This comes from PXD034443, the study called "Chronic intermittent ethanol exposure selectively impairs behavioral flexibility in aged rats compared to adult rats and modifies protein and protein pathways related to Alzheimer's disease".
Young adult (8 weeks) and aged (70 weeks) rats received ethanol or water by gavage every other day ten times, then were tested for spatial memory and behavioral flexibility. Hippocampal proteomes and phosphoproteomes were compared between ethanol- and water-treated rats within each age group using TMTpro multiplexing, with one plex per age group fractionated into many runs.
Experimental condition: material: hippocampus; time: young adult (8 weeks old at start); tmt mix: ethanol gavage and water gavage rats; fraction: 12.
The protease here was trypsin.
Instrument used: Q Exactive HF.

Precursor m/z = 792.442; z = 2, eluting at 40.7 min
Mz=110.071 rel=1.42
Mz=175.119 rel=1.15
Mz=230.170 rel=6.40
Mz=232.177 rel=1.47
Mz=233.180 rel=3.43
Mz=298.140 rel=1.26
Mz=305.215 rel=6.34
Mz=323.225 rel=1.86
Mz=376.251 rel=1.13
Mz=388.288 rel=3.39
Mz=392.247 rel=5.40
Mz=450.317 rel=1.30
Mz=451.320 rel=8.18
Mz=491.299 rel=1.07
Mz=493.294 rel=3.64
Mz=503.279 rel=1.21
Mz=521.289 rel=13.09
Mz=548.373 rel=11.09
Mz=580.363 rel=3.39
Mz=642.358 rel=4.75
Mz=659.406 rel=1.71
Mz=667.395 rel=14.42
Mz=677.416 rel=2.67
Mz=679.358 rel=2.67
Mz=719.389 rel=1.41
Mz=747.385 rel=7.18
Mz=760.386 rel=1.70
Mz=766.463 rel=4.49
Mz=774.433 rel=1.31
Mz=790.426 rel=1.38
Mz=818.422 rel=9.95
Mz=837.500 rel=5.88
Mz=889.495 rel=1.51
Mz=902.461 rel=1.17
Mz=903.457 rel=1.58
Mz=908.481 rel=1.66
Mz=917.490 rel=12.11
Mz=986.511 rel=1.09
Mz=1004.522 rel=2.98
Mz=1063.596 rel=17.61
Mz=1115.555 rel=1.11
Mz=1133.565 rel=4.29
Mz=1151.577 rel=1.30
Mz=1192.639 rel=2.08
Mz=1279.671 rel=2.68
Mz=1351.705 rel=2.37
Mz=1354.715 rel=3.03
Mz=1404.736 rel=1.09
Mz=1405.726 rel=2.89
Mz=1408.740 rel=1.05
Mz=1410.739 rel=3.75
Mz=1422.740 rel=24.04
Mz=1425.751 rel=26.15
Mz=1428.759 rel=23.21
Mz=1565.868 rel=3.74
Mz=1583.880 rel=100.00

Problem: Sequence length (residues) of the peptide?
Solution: The peptide has 9 residues.

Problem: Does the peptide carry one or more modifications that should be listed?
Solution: Yes, the following: a TMTpro tag on the N-terminus and a TMTpro tag on K9.

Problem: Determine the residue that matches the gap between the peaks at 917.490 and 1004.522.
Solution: The residue mass of serine (S) is 87.032, which matches the gap of 87.032.

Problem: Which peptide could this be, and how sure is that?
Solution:
  [TMTpro]-SEPEAVSEK[TMTpro], 0.99

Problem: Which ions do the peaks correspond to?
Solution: 451.320 y1, 580.363 y2, 667.395 y3, 766.463 y4, 837.500 y5, 1063.596 y7, 1192.639 y8, 392.247 b1, 521.289 b2, 747.385 b4, 818.422 b5, 917.490 b6, 1004.522 b7, 1133.565 b8, 503.279 b2-H2O, 986.511 b7-H2O, 1115.555 b8-H2O, 493.294 a2, 719.389 a4, 790.426 a5, 889.495 a6, 1583.880 prec, 298.140 internal-PEA, 305.215 tag ion

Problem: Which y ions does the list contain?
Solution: y1, y2, y3, y4, y5, y7 and y8.